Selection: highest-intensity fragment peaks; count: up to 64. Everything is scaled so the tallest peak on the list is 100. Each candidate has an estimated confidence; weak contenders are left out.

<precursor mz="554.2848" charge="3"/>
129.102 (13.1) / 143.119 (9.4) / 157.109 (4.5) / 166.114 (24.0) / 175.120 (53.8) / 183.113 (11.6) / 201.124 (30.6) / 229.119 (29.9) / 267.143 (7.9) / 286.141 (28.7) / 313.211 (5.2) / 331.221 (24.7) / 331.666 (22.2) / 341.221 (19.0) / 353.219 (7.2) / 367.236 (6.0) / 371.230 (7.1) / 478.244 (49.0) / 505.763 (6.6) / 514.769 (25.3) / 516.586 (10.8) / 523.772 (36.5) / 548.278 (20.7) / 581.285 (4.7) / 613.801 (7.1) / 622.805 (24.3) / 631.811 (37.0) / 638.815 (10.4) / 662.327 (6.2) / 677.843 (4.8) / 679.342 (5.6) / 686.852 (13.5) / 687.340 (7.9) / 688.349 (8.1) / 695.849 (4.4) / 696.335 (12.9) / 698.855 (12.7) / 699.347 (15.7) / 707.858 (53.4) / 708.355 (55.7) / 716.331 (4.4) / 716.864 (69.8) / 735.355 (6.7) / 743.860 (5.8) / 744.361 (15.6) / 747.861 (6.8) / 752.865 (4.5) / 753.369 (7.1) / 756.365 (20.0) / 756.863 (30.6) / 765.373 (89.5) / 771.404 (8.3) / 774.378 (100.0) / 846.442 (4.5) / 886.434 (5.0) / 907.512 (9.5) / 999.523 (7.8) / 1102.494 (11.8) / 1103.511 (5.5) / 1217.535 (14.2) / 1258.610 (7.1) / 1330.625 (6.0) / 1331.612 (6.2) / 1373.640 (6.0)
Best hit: IDGITDLRDESDRR [secure, 99%]
PTMs: none
Elemental formula: C66H113N23O27
Matched intensity: 72%
Cleavages seen: 10 of 13
Neutral mass: 1659.833 Da
Identified fragments: {"157.109": "y1-H2O", "166.114": "y2^2+", "175.120": "y1", "201.124": "a2", "229.119": "b2", "267.143": "y4^2+", "286.141": "b3", "313.211": "y2-H2O", "331.221": "y2", "331.666": "y5^2+", "478.244": "y12^3+", "514.769": "y8-H2O^2+", "516.586": "y13^3+", "523.772": "y8^2+", "548.278": "prec-H2O^3+", "581.285": "y9^2+", "622.805": "y10-H2O^2+", "631.811": "y10^2+", "662.327": "y5", "679.342": "y11-H2O^2+", "688.349": "y11^2+", "707.858": "y12-H2O^2+", "708.355": "y12-NH3^2+", "716.864": "y12^2+", "735.355": "b13-NH3^2+", "743.860": "b13^2+", "765.373": "y13-H2O^2+", "774.378": "y13^2+", "999.523": "b9", "1330.625": "b12"}

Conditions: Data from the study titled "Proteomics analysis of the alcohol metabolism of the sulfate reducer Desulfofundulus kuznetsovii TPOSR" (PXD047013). Taxonomy: Desulfofundulus sp. TPOSR. The study asks which enzymes a newly isolated thermophilic sulfate reducer uses to oxidise methanol, since its methyl transferase operon is incomplete. Cells were grown with sulfate and methanol, ethanol or lactate as electron donor, in medium with or without cobalt and vitamin B12, and whole-cell proteomes were compared by label-free quantification. The sample: strain: TPOSR (DSM 110707); genome: GCF_011393055.1; material: cells; treatment: lactate (20 mM) as electron donor; time: mid-exponential phase. The proteins were cleaved with trypsin. The peptide ions were fragmented by HCD; the mass spectrometer was Orbitrap Exploris 480.